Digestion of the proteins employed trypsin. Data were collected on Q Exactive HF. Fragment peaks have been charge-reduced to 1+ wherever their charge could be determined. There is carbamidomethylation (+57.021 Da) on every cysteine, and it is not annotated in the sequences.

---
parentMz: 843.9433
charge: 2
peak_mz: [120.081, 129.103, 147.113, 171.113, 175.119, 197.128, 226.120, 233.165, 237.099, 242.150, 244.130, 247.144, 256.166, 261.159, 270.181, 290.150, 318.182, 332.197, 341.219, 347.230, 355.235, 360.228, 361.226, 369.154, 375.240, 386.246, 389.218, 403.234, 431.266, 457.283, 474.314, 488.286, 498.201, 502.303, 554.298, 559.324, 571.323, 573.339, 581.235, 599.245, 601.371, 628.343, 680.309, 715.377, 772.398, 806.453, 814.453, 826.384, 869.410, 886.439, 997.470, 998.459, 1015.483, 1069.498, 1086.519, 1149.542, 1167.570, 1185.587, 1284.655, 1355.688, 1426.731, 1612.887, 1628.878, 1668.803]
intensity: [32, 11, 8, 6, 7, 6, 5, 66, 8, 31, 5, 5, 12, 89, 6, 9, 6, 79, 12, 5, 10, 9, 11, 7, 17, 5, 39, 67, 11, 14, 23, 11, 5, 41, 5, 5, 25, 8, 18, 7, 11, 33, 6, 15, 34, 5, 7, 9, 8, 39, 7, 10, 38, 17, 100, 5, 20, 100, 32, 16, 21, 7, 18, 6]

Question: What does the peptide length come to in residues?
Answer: It has 17 residues.

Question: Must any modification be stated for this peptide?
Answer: No, none.

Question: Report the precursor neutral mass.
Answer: In daltons, 1685.872, from (m/z − 1.00728) × 2.

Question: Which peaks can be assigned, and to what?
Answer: 120.081 (imm. F), 129.103 (y1-H2O+), 147.113 (y1+), 171.113 (internal AV), 233.165 (a2+), 242.150 (internal AAV), 244.130 (y2-NH3+), 256.166 (internal IAA), 261.159 (b2+), 270.181 (internal AVV), 332.197 (b3+), 341.219 (internal AAVV), 355.235 (internal IAAV), 360.228 (y3+), 375.240 (a4+), 403.234 (b4+), 502.303 (b5+), 554.298 (y5-NH3+), 571.323 (y5+), 601.371 (b6+), 628.343 (y6+), 715.377 (y7+), 772.398 (y8+), 869.410 (y9-NH3+), 886.439 (y9+), 997.470 (y10-H2O+), 998.459 (y10-NH3+), 1015.483 (y10+), 1069.498 (y11-NH3+), 1086.519 (y11+), 1167.570 (y12-H2O+), 1185.587 (y12+), 1284.655 (y13+), 1355.688 (y14+), 1426.731 (b15+)

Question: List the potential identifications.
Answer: FIAAVVAENGSGPNVNK (0.99)